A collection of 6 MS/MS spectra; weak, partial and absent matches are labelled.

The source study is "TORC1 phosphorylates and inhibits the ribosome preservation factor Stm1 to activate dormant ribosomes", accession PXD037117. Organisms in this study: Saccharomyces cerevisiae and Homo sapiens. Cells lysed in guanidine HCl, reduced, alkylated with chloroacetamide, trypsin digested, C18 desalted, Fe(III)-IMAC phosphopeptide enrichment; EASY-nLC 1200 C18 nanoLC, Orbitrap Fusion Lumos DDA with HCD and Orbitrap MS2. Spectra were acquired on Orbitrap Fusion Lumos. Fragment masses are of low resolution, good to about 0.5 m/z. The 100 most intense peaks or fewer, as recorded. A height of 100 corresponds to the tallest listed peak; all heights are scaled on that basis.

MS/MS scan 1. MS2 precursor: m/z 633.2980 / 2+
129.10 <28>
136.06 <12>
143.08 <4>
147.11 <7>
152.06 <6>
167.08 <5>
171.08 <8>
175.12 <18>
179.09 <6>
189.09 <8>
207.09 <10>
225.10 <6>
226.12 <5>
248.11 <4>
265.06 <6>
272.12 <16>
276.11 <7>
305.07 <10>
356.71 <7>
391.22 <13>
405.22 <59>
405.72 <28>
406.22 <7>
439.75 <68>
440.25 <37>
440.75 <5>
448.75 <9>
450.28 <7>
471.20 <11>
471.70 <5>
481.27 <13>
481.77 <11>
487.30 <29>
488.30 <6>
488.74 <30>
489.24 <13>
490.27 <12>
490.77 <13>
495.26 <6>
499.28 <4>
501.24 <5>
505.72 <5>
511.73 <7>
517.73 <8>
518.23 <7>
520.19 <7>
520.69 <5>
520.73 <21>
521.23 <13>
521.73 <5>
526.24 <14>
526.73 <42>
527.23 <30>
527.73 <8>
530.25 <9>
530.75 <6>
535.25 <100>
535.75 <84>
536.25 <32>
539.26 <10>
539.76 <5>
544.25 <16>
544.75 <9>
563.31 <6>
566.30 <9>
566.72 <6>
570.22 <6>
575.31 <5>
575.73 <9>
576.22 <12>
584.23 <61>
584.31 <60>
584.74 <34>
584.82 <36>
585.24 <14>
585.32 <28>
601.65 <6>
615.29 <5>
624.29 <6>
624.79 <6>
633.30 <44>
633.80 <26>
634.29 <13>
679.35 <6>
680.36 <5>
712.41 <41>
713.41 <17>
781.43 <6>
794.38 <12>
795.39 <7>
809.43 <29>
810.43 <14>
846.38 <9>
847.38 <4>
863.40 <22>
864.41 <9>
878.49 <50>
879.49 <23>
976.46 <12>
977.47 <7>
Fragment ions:
ion	m/z
parent-H3PO4 2+	584.23
b3-H2O	405.22
b8-H3PO4	878.49
b8-H3PO4 isotope	879.49
y1	175.12
y2-H2O	272.12
b8	976.46
b5-H3PO4	566.30
b8 isotope	977.47
Candidate sequences:
1) QT(ph)LQLQPSDR - 80%
2) QTLQLQPS(ph)DR - 5%
The peaks do not settle the modification site.

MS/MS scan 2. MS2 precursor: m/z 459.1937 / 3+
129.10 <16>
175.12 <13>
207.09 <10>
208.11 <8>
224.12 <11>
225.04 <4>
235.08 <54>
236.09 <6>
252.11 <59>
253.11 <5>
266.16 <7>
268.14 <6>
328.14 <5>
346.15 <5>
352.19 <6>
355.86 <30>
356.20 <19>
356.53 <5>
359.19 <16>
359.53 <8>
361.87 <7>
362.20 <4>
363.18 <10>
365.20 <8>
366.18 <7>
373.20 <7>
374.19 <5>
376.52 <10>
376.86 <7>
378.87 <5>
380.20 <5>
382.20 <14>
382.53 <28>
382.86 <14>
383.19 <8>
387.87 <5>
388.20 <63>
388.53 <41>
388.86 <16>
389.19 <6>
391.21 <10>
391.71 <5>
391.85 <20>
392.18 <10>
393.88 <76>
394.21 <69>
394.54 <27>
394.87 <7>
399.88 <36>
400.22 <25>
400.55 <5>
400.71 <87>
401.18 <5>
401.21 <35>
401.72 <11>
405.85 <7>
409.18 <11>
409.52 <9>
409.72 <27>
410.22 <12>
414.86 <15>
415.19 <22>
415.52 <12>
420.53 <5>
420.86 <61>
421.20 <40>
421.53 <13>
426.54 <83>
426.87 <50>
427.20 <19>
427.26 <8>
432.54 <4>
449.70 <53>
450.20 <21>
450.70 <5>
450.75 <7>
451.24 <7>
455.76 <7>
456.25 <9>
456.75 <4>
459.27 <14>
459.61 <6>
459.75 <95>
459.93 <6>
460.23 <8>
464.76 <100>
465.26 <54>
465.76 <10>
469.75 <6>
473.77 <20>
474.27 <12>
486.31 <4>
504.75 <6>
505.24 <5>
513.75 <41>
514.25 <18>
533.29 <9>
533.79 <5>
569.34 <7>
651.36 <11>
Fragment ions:
ion	m/z
b6 2+	400.71
parent-H3PO4 3+	426.54
b2	252.11
y6 2+	450.20
y1	175.12
a2	224.12
y3	409.18
b3-NH3	363.18
y3-H2O	391.21
b3	380.20
Candidate sequences:
1) NHKPS(ph)RS(ph)FSR - 65%
2) NHKPS(ph)RSFS(ph)R - 20%
3) NHKPSRS(ph)FS(ph)R - 15%
The peaks do not settle the modification site.

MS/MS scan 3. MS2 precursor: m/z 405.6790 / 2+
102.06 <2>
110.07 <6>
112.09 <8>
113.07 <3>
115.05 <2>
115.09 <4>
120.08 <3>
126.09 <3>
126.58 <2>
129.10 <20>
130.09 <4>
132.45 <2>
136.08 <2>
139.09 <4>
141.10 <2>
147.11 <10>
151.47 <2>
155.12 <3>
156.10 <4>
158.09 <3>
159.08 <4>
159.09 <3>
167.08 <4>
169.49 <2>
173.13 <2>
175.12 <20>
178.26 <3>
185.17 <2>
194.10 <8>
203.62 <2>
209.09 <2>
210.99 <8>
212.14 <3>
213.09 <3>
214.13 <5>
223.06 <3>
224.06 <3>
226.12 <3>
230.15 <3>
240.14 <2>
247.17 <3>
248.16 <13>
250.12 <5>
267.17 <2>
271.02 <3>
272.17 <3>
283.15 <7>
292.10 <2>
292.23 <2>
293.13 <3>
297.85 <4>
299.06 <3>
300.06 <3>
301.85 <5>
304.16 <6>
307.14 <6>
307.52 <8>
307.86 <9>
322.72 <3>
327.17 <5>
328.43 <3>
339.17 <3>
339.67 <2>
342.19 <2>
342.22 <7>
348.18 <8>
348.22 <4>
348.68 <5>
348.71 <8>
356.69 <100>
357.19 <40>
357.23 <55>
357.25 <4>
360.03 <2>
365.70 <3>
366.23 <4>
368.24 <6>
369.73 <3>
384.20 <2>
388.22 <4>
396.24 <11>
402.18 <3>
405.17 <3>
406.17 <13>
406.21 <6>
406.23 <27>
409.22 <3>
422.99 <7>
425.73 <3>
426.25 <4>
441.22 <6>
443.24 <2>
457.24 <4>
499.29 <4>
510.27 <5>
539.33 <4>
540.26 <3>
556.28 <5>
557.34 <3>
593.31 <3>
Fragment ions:
ion	m/z
parent-H3PO4 2+	356.69
a1 or y1-H2O	129.10
y1	147.11
y6-H3PO4	556.28
b2	214.13
y5-H3PO4	499.29
b4	426.25
y2-H3PO4	230.15
y4-H3PO4	384.20
Candidate sequences:
1) RGDPGT(ph)K - 98%
Elemental formula: C29H52N11O14P; Monoisotopic mass: 809.3433 Da; Precursor error: +0.2 ppm

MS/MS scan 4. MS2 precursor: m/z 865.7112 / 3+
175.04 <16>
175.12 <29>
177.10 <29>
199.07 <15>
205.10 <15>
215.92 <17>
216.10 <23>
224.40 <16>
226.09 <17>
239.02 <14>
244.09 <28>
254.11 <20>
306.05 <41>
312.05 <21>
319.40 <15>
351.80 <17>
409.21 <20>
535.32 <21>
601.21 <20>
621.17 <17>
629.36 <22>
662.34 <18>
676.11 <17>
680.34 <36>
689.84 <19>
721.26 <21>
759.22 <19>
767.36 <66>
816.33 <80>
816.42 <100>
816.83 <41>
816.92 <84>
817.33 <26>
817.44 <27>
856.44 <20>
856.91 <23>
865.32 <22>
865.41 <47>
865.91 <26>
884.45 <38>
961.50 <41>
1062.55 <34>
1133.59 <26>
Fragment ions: none
Candidate sequences: not identified

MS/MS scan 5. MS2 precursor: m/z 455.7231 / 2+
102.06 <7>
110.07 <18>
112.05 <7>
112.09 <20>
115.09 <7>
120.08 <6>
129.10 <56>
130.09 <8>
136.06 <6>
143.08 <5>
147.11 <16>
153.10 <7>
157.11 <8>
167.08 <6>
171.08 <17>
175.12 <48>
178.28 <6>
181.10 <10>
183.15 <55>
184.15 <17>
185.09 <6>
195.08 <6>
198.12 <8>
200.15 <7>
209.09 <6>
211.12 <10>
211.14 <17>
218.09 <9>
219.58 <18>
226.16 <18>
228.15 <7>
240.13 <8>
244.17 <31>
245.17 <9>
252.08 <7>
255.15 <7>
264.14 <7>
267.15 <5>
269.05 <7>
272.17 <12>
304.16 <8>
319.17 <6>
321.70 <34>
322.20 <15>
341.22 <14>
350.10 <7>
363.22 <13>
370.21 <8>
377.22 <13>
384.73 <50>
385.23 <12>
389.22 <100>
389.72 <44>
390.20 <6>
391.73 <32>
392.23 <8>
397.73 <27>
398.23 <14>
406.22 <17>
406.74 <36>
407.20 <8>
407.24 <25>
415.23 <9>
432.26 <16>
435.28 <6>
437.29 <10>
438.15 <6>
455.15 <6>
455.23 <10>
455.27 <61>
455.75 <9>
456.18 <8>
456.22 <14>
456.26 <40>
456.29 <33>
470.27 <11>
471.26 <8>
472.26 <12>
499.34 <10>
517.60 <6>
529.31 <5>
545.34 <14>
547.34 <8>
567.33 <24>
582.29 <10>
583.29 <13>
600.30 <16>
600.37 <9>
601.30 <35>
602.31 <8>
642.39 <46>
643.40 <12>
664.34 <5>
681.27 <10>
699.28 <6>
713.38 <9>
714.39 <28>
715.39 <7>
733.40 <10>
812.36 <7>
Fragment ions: none
Candidate sequences: no peptide assigned

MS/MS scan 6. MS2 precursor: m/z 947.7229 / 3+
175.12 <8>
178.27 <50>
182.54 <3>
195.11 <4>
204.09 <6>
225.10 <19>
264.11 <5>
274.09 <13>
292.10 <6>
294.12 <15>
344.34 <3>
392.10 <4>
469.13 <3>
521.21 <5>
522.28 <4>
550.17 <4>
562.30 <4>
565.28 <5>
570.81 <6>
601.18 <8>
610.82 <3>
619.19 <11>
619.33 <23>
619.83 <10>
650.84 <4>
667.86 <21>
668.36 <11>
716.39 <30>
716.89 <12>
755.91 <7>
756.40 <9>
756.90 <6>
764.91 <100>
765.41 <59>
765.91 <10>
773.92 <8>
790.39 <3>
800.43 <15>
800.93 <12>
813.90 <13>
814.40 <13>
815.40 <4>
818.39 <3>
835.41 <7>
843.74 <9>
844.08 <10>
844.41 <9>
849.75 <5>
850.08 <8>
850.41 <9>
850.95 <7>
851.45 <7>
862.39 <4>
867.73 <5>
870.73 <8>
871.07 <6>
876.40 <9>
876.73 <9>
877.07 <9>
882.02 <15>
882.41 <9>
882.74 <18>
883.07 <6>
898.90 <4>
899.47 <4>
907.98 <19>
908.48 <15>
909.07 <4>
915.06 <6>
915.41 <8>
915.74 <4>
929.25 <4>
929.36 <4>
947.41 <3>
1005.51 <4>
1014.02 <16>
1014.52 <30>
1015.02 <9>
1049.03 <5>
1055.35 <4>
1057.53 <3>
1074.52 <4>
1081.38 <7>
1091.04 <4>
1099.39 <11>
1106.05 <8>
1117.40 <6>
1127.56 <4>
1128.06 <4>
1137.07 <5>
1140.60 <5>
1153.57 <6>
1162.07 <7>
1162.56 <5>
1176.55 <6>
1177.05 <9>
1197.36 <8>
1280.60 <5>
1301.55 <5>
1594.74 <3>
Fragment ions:
ion	m/z
y20 3+ or y14-H3PO4 2+	764.91
y13 2+	765.41
y13-H3PO4 2+ or y12 2+	716.39
y18 2+	1014.52
y11-H3PO4 2+ or b18-H3PO4 3+	619.33
y12-H3PO4 2+	667.86
b2 or b4 2+	225.10
y17-H3PO4 2+	907.98
y15-H3PO4 2+	800.43
b3-H3PO4	294.12
y14 2+	813.90
y13-H2O 2+	756.40
b17-H3PO4 2+	850.41
parent-H3PO4 3+	915.41
y1	175.12
y10-H3PO4 2+	570.81
b11-H3PO4	1117.40
y22-H3PO4 2+	1176.55
y5-H3PO4	565.28
y10-H3PO4	1140.60
b5	550.17
b3	392.10
b17 2+	899.47
b8	929.25
y7-H3PO4	790.39
Candidate sequences:
1) SHS(ph)GTS(ph)PDNTAPPPPPPRPQPS(ph)HSR - 30%
2) SHS(ph)GTS(ph)PDNTAPPPPPPRPQPSHS(ph)R - 30%
3) S(ph)HSGTS(ph)PDNTAPPPPPPRPQPS(ph)HSR - 15%
4) S(ph)HSGTS(ph)PDNTAPPPPPPRPQPSHS(ph)R - 15%
The peaks do not settle the modification site.